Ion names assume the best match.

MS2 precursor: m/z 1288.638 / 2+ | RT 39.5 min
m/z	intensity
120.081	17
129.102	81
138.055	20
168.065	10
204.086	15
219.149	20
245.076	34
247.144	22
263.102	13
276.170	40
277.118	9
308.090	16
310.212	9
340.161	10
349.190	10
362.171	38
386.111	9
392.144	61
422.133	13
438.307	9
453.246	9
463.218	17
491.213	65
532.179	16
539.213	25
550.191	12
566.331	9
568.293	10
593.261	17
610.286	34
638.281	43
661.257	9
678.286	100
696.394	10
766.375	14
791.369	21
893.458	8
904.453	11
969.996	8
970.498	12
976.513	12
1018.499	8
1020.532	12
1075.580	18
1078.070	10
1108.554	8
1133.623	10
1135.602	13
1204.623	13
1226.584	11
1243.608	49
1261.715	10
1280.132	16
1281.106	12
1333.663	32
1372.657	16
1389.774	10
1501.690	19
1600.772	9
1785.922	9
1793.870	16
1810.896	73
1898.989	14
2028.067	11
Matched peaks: 120.081 [imm F]; 219.149 [a2+]; 245.076 [internal DE]; 247.144 [b2+]; 263.102 [internal FD]; 276.170 [internal FK]; 277.118 [internal EF]; 308.090 [y2+]; 310.212 [internal PLV]; 340.161 [internal PQN]; 362.171 [b3+]; 392.144 [internal FDE]; 422.133 [y3+]; 438.307 [internal KPLV]; 453.246 [internal PQNL]; 463.218 [a4+]; 491.213 [b4+]; 532.179 [y4-H2O+]; 539.213 [internal FDEF]; 550.191 [y4+]; 566.331 [internal PQNLI]; 568.293 [internal PLVEE]; 610.286 [a5+]; 638.281 [b5+]; 661.257 [y5-NH3+]; 678.286 [y5+]; 766.375 [b6+]; 791.369 [y6+]; 893.458 [b15++]; 904.453 [y7+]; 969.996 [y16++]; 970.498 [y16++ isotope]; 976.513 [b8+]; 1018.499 [y8+]; 1075.580 [b9+]; 1078.070 [b18++]; 1204.623 [b10+]; 1226.584 [y10-NH3+]; 1243.608 [y10+]; 1280.132 [parent-NH3++]; 1333.663 [b11+]; 1372.657 [y11+]; 1501.690 [y12+]; 1600.772 [y13+]; 1793.870 [y15-NH3+]; 1810.896 [y15+]; 1898.989 [b16+]
Assignment: VFDEFKPLVEEPQNLIKQNC[Carbamidomethyl]E 99%
Protein: Albumin (ALB, P02768)
Measured neutral mass: 2575.261 Da

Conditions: The material is from Homo sapiens. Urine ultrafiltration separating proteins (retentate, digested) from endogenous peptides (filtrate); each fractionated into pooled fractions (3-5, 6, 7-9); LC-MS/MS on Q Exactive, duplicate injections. Fragmentation technique: HCD.